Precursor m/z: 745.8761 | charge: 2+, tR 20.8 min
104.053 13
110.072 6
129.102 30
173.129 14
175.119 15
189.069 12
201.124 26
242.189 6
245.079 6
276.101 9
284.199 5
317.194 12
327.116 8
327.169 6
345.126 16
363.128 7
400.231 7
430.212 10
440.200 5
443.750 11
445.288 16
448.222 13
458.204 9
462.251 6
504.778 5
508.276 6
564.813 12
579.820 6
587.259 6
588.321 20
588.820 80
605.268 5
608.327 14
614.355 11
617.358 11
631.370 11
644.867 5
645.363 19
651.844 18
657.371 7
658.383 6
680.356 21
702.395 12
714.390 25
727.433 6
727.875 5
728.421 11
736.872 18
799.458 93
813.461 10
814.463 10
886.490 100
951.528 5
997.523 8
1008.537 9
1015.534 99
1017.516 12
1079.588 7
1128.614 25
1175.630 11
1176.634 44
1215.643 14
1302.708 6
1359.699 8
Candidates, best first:
1. MGSSLESPAWKAAR (very strong, 99%)
Modifications: none; Chemical formula: C64H103N19O20S; Monoisotopic mass: 1489.7347 Da; Bonds covered: 12 of 13; Source protein: CBM6 domain-containing protein (Amuc_1437, B2UKY6); Neutral mass: 1489.738 Da; Order taken from the database: none
Interpreted peaks:
104.053 Imm-M
173.129 internal SL-CO
175.119 y1+
189.069 b2+
201.124 internal SL
276.101 b3+
317.194 y3+
345.126 b4-H2O+
363.128 b4+
400.231 y7++
443.750 y8++
445.288 y4+
458.204 b5-H2O+
508.276 y9++
564.813 y10++
605.268 b6+
608.327 y11++
631.370 y5+
651.844 y12++
680.356 y13++
702.395 y6+
736.872 precursor-H2O++
799.458 y7+
886.490 y8+
997.523 y9-H2O+
1015.534 y9+
1128.614 y10+
1215.643 y11+
1359.699 y13+

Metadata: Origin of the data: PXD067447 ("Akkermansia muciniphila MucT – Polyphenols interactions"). This sample is of Akkermansia muciniphila ATCC BAA-835 origin. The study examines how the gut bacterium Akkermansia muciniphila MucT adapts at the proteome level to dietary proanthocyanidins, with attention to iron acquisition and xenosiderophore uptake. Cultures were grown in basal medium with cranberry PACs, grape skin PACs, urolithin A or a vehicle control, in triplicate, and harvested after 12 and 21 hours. Conditions of this sample: strain: MucT (ATCC BAA-835); material: cells; medium: basal medium; treatment: vehicle control; time: 21 h. Proteins were cut into peptides with trypsin. Which instrument and fragmentation? Orbitrap Exploris 480 and HCD.